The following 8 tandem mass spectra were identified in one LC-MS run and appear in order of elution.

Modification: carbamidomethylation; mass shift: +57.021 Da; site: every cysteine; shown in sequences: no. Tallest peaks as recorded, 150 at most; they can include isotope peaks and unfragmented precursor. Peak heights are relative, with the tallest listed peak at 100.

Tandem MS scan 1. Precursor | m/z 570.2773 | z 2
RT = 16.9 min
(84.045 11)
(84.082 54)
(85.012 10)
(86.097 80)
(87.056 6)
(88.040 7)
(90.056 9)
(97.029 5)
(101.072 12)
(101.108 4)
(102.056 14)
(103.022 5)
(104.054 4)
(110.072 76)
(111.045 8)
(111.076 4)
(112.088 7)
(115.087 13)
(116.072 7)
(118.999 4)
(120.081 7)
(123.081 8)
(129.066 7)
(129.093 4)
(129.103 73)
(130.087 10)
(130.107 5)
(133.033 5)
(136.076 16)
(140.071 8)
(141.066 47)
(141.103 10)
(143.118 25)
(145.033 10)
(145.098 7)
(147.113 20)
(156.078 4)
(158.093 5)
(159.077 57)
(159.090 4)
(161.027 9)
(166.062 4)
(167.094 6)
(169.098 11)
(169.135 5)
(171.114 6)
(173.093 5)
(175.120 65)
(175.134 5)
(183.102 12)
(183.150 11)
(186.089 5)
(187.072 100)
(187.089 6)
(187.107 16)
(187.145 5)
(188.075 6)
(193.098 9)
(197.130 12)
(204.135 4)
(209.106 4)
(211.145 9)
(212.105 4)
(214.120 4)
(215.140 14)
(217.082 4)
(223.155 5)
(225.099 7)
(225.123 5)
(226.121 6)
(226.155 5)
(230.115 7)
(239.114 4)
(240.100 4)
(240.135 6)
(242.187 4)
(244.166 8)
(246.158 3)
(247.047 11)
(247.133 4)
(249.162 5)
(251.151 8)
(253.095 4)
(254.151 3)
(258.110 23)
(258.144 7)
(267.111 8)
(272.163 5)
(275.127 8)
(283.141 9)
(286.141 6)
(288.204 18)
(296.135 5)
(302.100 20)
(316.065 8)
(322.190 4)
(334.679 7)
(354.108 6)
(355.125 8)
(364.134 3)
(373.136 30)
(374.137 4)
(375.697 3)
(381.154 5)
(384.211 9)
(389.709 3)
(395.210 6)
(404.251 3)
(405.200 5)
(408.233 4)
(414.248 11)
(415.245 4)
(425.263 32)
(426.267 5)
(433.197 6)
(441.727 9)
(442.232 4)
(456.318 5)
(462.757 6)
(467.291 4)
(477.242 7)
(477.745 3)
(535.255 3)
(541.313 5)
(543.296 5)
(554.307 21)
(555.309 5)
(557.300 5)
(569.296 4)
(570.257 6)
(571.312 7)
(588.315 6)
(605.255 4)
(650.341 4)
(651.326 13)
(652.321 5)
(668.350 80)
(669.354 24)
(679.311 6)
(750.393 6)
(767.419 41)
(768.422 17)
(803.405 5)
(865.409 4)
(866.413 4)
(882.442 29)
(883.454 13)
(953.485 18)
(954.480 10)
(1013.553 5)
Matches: {"ADADVNEHLR": "very strong"}
Mods: none
Calculated monoisotopic mass: 1138.5367 Da
Bonds covered: 8 of 9
Peak identities: immonium E-H2O (84.045) | immonium L/I (86.097) | immonium N (87.056) | immonium D (88.040) | immonium E (102.056) | immonium H (110.072) | immonium H isotope (111.076) | immonium R-NH3 (112.088) | y1-NH3 (158.093) | a2 (159.077) | y1 (175.120) | b2 (187.072) | int(VN) (214.120) | int(HL-CO) (223.155) | a3 (230.115) | int(EH-CO) (239.114) | b3-H2O (240.100) | int(HL) (251.151) | b3 (258.110) | int(EH) (267.111) | int(ADV) (286.141) | y2 (288.204) | int(DAD) (302.100) | y5++ (334.679) | b4-H2O (355.125) | b4 (373.136) | b4 isotope (374.137) | y6-NH3++ (375.697) | int(NEH) (381.154) | y6++ (384.211) | y3-NH3 (408.233) | y3 (425.263) | y3 isotope (426.267) | y7++ (441.727) | y7++ isotope (442.232) | y8++ (477.242) | y8++ isotope (477.745) | y4 (554.307) | y4 isotope (555.309) | y5-H2O (650.341) | y5-NH3 (651.326) | y5 (668.350) | y5 isotope (669.354) | y6-NH3 (750.393) | y6 (767.419) | y6 isotope (768.422) | y7 (882.442) | y8 (953.485) | y8 isotope (954.480)

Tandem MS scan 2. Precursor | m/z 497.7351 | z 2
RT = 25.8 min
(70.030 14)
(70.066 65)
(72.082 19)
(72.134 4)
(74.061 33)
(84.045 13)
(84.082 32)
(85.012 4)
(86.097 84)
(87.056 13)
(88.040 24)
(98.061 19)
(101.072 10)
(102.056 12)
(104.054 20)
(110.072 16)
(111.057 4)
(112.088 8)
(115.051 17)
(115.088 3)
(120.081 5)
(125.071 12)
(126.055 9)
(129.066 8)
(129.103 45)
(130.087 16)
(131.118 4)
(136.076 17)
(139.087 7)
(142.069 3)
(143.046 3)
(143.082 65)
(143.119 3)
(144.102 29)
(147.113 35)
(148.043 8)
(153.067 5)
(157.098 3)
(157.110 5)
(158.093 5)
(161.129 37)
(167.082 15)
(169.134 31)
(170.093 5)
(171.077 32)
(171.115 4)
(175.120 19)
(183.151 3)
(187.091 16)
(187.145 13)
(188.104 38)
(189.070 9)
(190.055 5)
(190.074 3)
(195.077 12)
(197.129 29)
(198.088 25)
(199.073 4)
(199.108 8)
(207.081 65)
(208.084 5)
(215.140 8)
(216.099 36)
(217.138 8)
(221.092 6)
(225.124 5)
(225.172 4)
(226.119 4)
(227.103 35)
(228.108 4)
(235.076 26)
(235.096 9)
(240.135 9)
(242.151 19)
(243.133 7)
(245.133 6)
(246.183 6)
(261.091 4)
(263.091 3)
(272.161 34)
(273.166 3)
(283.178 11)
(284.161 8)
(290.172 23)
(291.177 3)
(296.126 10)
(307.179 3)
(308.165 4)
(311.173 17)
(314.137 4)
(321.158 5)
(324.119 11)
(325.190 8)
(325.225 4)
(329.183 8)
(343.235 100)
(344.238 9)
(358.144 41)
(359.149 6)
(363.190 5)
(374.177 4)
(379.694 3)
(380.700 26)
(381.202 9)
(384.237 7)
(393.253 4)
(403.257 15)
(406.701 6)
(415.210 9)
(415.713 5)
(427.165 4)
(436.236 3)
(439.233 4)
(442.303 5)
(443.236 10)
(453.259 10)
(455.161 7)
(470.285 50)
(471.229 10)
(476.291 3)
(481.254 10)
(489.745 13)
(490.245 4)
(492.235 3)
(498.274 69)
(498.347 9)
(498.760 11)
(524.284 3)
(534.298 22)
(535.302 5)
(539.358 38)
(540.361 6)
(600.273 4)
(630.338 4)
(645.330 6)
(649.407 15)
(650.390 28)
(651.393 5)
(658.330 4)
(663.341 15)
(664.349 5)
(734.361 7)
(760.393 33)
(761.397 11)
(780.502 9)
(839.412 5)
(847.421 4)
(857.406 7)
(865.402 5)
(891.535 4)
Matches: {"M[Oxidation]SPEMIE[Methyl]K": "strong"}
Mods: oxidation on M1 and methylation on E7
Calculated monoisotopic mass: 993.4511 Da
Bonds covered: 7 of 7
Peak identities: immonium P (70.066) | immonium E-H2O (84.045) | immonium K-NH3 (84.082) | immonium L/I (86.097) | immonium E (102.056) | immonium M (104.054) | y1-H2O (129.103) | y1-NH3 (130.087) | y1 (147.113) | b2-CH4SO (171.077) | a2 (207.081) | a2 isotope (208.084) | b2 (235.076) | y2-H2O (272.161) | y2-H2O isotope (273.166) | y2 (290.172) | y2 isotope (291.177) | int(SPE-H2O) (296.126) | int(SPE) (314.137) | int(PEM) (358.144) | int(PEM) isotope (359.149) | int(EMI) (374.177) | y6++ (380.700) | y6++ isotope (381.202) | y3 (403.257) | y7-H2O++ (415.210) | y7-H2O++ isotope (415.713) | int(PEMI) (471.229) | y4 (534.298) | y4 isotope (535.302) | y5-H2O (645.330) | y5 (663.341) | y5 isotope (664.349) | y6 (760.393) | y6 isotope (761.397) | y7 (847.421)

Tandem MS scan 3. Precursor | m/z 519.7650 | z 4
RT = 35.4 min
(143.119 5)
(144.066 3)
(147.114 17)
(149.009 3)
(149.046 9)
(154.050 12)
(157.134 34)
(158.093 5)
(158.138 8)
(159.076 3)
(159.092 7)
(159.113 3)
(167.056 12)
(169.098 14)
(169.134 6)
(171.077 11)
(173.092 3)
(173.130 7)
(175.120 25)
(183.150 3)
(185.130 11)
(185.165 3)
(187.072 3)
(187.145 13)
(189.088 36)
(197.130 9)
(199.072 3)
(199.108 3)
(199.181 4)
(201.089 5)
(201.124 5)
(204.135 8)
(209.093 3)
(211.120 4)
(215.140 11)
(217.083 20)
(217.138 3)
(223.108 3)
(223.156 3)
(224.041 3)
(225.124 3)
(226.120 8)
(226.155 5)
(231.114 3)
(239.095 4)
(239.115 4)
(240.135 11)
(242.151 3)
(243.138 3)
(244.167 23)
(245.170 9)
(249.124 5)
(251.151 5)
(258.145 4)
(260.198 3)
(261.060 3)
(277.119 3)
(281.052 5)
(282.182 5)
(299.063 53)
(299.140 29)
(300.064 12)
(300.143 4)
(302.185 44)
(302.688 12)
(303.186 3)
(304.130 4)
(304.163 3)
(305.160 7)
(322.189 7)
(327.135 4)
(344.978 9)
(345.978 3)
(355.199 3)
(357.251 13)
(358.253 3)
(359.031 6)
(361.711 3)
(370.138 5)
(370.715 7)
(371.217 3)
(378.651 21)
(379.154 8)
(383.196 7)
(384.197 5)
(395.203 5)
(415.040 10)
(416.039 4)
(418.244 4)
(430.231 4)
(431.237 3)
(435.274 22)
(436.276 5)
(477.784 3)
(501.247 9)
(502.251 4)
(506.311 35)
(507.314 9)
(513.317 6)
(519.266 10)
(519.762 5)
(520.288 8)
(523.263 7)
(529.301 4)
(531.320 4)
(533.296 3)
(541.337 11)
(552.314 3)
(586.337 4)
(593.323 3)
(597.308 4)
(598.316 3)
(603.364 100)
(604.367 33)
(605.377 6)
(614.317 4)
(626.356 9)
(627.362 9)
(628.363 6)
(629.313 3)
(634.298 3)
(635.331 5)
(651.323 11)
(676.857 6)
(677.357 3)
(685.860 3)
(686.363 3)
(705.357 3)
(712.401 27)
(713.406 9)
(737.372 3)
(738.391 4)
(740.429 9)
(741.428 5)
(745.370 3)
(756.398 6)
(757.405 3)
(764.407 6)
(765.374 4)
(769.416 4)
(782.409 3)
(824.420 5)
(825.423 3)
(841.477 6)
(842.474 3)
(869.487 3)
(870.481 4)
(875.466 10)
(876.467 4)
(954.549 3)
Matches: {"SEEKKGM[Oxidation]DAELTHPAIFR picked at isotope +1": "very strong"}
Mods: oxidation on M7
Calculated monoisotopic mass: 2074.0153 Da
Bonds covered: 11 of 17
Peak identities: y1-NH3 (158.093) | y1 (175.120) | a2 (189.088) | b2-H2O (199.072) | b2 (217.083) | int(PAI) (282.182) | y5++ (302.185) | y5++ isotope (302.688) | y2-NH3 (305.160) | y2 (322.189) | y6++ (370.715) | y6++ isotope (371.217) | y3-NH3 (418.244) | y3 (435.274) | y3 isotope (436.276) | y8++ (477.784) | y4 (506.311) | y4 isotope (507.314) | y9-H2O++ (533.296) | y5-NH3 (586.337) | y5 (603.364) | y5 isotope (604.367) | y11++ (635.331) | y13++ (737.372) | y6 (740.429) | y6 isotope (741.428) | y7 (841.477) | y7 isotope (842.474) | y8 (954.549)

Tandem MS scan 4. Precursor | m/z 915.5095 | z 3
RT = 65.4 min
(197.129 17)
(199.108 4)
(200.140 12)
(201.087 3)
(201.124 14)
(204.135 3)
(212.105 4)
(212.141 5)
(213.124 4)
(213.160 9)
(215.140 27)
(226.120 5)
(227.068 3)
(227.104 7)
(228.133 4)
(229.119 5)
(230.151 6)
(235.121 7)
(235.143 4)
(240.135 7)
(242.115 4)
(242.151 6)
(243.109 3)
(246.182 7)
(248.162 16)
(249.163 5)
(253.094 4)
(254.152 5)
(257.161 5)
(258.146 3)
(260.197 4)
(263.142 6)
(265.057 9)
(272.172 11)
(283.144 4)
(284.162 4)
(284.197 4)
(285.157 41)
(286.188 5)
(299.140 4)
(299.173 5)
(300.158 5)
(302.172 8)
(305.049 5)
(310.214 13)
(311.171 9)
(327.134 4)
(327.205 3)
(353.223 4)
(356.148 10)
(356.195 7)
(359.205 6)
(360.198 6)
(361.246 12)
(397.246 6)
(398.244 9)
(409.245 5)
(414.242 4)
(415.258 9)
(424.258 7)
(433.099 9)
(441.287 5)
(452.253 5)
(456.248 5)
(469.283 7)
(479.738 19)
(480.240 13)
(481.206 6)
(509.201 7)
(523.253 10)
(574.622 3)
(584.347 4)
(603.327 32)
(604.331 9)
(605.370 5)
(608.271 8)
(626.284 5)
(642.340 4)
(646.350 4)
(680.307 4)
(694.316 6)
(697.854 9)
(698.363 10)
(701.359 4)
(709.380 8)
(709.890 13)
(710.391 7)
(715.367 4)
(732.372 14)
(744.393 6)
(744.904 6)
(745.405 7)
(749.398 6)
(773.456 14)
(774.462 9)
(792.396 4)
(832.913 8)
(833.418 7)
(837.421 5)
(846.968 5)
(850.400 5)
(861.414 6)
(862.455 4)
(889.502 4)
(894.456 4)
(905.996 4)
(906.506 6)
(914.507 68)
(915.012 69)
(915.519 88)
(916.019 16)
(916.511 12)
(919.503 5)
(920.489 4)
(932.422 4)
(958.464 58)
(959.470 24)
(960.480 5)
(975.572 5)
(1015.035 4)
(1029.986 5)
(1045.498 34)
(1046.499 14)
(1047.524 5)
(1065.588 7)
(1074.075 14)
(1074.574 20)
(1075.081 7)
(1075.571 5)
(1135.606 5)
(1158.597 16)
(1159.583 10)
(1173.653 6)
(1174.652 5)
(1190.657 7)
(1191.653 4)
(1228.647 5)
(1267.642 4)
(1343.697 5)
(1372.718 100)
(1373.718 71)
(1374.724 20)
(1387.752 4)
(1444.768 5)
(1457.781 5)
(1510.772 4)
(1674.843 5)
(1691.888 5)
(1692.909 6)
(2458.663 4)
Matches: {"GQVLAKPGSITPHTKYEAEVYILTK picked at isotope +1": "very strong"}
Mods: none
Calculated monoisotopic mass: 2742.4956 Da
Bonds covered: 12 of 24
Peak identities: y2-H2O (230.151) | y2 (248.162) | y2 isotope (249.163) | a3 (257.161) | b3 (285.157) | y3 (361.246) | b4 (398.244) | y7-H2O++ (424.258) | a5 (441.287) | b5-NH3 (452.253) | b5 (469.283) | y8-NH3 (919.503) | y9 (1065.588) | y19++ (1074.075) | y19++ isotope (1074.574) | y19++ 2nd isotope (1075.081) | b21++ (1135.606) | y21++ (1173.653) | y10 (1228.647) | b14 (1387.752) | y12 (1457.781) | y14-NH3 (1674.843) | y14 (1691.888)

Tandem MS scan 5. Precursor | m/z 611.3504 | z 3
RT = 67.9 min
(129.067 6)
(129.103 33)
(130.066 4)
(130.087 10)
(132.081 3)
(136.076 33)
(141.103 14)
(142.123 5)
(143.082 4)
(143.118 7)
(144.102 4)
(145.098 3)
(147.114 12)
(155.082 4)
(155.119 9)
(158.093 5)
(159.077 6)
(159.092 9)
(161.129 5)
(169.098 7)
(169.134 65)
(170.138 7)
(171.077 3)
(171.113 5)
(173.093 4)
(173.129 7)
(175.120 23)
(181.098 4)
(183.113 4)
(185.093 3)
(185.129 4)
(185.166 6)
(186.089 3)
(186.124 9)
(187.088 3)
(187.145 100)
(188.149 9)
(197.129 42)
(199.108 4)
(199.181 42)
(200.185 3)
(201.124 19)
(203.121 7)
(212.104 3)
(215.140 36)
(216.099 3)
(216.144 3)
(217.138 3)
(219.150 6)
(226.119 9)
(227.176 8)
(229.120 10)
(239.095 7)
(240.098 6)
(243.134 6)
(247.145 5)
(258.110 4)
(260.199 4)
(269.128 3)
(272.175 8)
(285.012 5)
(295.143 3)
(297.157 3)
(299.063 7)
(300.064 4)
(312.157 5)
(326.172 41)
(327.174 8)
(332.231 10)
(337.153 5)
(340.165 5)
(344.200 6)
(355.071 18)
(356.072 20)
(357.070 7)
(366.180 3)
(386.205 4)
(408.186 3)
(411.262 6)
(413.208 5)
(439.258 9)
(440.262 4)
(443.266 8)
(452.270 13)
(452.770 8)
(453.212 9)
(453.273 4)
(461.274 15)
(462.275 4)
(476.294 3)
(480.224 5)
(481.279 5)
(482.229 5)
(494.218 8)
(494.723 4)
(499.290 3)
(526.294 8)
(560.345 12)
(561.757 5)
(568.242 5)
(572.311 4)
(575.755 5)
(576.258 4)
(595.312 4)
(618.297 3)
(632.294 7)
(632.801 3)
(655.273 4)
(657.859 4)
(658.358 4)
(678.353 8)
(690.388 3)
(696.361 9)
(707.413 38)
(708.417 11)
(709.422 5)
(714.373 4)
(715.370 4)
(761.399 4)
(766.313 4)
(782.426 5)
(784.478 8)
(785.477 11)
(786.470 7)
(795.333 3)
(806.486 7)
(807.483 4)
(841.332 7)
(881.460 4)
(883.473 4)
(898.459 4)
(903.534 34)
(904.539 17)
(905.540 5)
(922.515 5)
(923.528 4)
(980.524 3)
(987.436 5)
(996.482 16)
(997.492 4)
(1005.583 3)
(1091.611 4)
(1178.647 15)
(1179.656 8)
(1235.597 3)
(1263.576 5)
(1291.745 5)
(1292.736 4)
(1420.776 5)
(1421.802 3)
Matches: {"TLPVEISSTPVFVEGKK picked at isotope +1": "very strong"}
Mods: none
Calculated monoisotopic mass: 1830.0139 Da
Bonds covered: 11 of 16
Peak identities: y1-H2O (129.103) | y1-NH3 (130.087) | y1 (147.114) | a2 (187.145) | a2 isotope (188.149) | b2-H2O (197.129) | b2 (215.140) | b2 isotope (216.144) | int(PVE) (326.172) | int(PVE) isotope (327.174) | y3 (332.231) | int(PVF) (344.200) | b4 (411.262) | int(LPVE) (439.258) | int(LPVE) isotope (440.262) | y4-H2O (443.266) | y8++ (452.270) | y8++ isotope (452.770) | y8++ 2nd isotope (453.273) | y4 (461.274) | y4 isotope (462.275) | y5 (560.345) | int(PVFVE) (572.311) | y6-NH3 (690.388) | y6 (707.413) | y6 isotope (708.417) | y6 2nd isotope (709.422) | y7 (806.486) | y7 isotope (807.483) | y8 (903.534) | y8 isotope (904.539) | y8 2nd isotope (905.540) | y10 (1091.611) | y11 (1178.647) | y11 isotope (1179.656) | y13 (1420.776)

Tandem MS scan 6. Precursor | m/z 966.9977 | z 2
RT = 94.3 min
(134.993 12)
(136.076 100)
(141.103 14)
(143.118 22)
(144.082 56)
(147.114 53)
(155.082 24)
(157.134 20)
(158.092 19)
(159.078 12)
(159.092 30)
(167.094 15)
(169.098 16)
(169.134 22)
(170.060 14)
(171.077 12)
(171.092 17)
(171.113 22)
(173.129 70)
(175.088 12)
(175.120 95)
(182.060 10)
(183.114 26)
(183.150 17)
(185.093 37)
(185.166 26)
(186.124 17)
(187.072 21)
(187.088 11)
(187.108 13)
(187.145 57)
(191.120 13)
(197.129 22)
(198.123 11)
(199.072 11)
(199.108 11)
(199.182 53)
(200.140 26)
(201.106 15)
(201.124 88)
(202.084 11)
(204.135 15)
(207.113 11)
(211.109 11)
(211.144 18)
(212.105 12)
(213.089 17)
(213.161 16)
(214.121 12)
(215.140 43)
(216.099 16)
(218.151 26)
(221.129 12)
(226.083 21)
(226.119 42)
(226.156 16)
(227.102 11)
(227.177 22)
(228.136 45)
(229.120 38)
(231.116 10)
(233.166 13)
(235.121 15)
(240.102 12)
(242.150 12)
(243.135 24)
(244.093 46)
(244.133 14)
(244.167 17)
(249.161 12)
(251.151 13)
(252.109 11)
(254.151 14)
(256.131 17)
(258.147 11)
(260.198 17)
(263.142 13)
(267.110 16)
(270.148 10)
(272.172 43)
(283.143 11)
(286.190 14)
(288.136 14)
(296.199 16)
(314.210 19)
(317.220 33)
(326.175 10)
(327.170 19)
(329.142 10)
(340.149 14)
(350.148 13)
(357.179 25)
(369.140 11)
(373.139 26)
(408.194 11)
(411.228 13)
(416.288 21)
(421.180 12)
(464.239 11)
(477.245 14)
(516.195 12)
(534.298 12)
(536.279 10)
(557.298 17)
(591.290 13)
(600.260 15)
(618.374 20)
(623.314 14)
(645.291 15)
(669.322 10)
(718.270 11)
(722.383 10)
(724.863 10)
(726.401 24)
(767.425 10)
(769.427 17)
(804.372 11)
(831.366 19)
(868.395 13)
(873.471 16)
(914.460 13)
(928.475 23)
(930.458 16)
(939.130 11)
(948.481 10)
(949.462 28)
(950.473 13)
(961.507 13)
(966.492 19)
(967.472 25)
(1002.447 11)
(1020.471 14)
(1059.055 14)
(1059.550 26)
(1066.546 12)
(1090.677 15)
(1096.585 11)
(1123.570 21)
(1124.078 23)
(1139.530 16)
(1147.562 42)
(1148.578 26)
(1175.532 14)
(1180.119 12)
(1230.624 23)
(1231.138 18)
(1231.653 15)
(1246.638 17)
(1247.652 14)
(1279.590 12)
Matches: {"SLLNEEVGEDDIAMVVAK picked at isotope +1": "very strong"}
Mods: none
Calculated monoisotopic mass: 1930.9558 Da
Bonds covered: 11 of 17
Peak identities: y1 (147.114) | a2 (173.129) | b2-H2O (183.114) | y2-H2O (200.140) | b2 (201.124) | y2 (218.151) | b3-H2O (296.199) | b3 (314.210) | y3 (317.220) | int(LNE) (357.179) | int(NEE) (373.139) | b4-NH3 (411.228) | y4 (416.288) | b5 (557.298) | y6 (618.374) | y17-NH3++ (914.460) | y9 (961.507) | p++ (966.492) | y11 (1147.562) | y12 (1246.638) | y12 isotope (1247.652)

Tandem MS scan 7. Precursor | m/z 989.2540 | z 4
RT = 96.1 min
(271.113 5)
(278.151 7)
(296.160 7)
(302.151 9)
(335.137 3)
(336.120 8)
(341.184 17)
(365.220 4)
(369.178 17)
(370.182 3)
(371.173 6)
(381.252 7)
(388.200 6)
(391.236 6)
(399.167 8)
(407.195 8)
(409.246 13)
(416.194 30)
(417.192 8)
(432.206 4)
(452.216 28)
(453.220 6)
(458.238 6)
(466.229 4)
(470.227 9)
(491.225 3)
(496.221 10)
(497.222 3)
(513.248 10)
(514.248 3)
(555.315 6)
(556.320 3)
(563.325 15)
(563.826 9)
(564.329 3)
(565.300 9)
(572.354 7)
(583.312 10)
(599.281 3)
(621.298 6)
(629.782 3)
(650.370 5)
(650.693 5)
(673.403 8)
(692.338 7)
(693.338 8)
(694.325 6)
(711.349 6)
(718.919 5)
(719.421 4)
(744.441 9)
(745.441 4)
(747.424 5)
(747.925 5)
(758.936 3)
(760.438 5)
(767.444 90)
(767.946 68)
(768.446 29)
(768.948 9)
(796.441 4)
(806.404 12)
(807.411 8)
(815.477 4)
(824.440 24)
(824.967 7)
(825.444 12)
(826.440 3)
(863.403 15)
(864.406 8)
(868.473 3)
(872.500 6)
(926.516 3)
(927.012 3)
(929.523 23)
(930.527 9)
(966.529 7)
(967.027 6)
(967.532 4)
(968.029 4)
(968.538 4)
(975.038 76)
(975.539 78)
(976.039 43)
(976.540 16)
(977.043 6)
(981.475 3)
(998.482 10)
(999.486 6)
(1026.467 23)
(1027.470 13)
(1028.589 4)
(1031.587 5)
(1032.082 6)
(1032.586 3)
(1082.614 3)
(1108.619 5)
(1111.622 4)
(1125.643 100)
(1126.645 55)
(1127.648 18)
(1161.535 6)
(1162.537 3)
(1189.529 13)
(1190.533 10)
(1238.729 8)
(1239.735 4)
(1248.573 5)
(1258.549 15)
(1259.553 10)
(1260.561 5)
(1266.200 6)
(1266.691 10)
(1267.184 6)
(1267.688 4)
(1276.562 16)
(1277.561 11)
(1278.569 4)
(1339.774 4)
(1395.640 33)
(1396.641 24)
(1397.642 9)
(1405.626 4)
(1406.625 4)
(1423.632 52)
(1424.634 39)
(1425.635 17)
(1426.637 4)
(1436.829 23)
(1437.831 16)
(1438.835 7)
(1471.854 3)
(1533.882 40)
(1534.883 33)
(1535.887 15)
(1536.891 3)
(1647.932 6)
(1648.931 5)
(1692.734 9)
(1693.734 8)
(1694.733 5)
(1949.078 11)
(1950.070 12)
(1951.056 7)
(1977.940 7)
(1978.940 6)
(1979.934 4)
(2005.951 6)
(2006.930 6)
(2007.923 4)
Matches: {"TRAEYANGYYSFPGDVTLPGFNPPTIPVGGAATGTR[Methyl]PK": "strong"}
Mods: methylation on R36
Calculated monoisotopic mass: 3952.9748 Da
Bonds covered: 25 of 37
Peak identities: int(PPT-H2O) (278.151) | int(PPT) (296.160) | b5-H2O++ (302.151) | int(NGY) (335.137) | int(PGDV) (369.178) | int(PGDV) isotope (370.182) | int(PPTI) (409.246) | int(PGFN) (416.194) | b8++ (432.206) | b4 (458.238) | int(PGDVT) (470.227) | int(PGFNP) (513.248) | int(PGFNP) isotope (514.248) | y12++ (563.325) | y12++ isotope (563.826) | y12++ 2nd isotope (564.329) | y5 (572.354) | int(PGDVTL) (583.312) | b5 (621.298) | b11-H2O++ (629.782) | y6 (673.403) | b6 (692.338) | y15++ (718.919) | y15++ isotope (719.421) | y7 (744.441) | y7 isotope (745.441) | y16-NH3++ (758.936) | y16++ (767.444) | y16++ isotope (767.946) | y16++ 2nd isotope (768.446) | y16++ 3rd isotope (768.948) | y8 (815.477) | b8 (863.403) | b8 isotope (864.406) | y9 (872.500) | y19++ (926.516) | y19++ isotope (927.012) | y10 (929.523) | y10 isotope (930.527) | y20-NH3++ (966.529) | y20-NH3++ isotope (967.027) | y20-NH3++ 2nd isotope (967.532) | y20-NH3++ 3rd isotope (968.029) | y20++ (975.038) | y20++ isotope (975.539) | y20++ 2nd isotope (976.039) | y20++ 3rd isotope (976.540) | b9 (1026.467) | b9 isotope (1027.470) | y11 (1028.589) | y21++ (1031.587) | y21++ isotope (1032.082) | y21++ 2nd isotope (1032.586) | y12-NH3 (1108.619) | y12 (1125.643) | y12 isotope (1126.645) | y12 2nd isotope (1127.648) | a10 (1161.535) | a10 isotope (1162.537) | b10 (1189.529) | b10 isotope (1190.533) | y13 (1238.729) | y13 isotope (1239.735) | a11 (1248.573) | b11-H2O (1258.549) | b11-H2O isotope (1259.553) | b11-H2O 2nd isotope (1260.561) | y26++ (1266.200) | b11 (1276.562) | b11 isotope (1277.561) | b11 2nd isotope (1278.569) | y14 (1339.774) | a12 (1395.640) | a12 isotope (1396.641) | a12 2nd isotope (1397.642) | b12-H2O (1405.626) | b12-H2O isotope (1406.625) | b12 (1423.632) | b12 isotope (1424.634) | b12 2nd isotope (1425.635) | b12 3rd isotope (1426.637) | y15 (1436.829) | y15 isotope (1437.831) | y15 2nd isotope (1438.835) | y16 (1533.882) | y16 isotope (1534.883) | y16 2nd isotope (1535.887) | y16 3rd isotope (1536.891) | y17 (1647.932) | y17 isotope (1648.931) | b15 (1692.734) | b15 isotope (1693.734) | b15 2nd isotope (1694.733) | y20 (1949.078) | y20 isotope (1950.070) | a18 (1977.940) | a18 isotope (1978.940) | a18 2nd isotope (1979.934) | b18 (2005.951)

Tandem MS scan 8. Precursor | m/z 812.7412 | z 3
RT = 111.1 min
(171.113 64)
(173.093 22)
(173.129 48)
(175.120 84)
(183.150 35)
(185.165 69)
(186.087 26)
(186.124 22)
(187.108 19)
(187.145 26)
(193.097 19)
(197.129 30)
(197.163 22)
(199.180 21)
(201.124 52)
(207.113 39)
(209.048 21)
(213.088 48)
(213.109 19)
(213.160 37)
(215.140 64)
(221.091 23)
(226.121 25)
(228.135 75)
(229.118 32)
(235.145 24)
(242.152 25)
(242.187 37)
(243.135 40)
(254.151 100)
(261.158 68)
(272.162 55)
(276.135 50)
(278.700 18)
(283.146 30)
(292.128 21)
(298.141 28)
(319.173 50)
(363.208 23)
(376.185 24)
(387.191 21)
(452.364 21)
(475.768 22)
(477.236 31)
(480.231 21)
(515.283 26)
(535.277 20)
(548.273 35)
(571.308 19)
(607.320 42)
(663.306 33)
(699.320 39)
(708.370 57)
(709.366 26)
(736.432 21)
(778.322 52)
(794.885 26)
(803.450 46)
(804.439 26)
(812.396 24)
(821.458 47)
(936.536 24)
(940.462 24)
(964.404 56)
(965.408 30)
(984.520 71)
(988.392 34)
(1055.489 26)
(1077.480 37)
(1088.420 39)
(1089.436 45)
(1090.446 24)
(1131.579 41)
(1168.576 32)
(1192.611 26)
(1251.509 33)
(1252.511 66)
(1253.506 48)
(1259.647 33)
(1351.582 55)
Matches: {"AIHDGITIYFQVIWDDATDNK picked at isotope +1": "very strong"}
Mods: none
Calculated monoisotopic mass: 2434.1805 Da
Bonds covered: 14 of 20
Peak identities: int(GIT-H2O) (254.151) | y2 (261.158) | int(GIT) (272.162) | y3 (376.185) | int(DGIT) (387.191) | y4 (477.236) | y5 (548.273) | b6 (607.320) | y6 (663.306) | b7 (708.370) | y7 (778.322) | b8-H2O (803.450) | b8 (821.458) | y8 (964.404) | y8 isotope (965.408) | b9 (984.520) | y9 (1077.480) | b10 (1131.579) | b11 (1259.647)

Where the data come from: The study's record names Candidatus Kuenenia stuttgartensis and Candidatus Brocadia sapporoensis. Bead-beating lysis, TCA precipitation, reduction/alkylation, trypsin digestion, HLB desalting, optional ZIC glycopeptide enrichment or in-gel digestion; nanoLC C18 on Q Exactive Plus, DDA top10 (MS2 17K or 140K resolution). Sample conditions: material: enrichment culture biomass. The sample was digested using trypsin. Spectra were acquired by HCD fragmentation.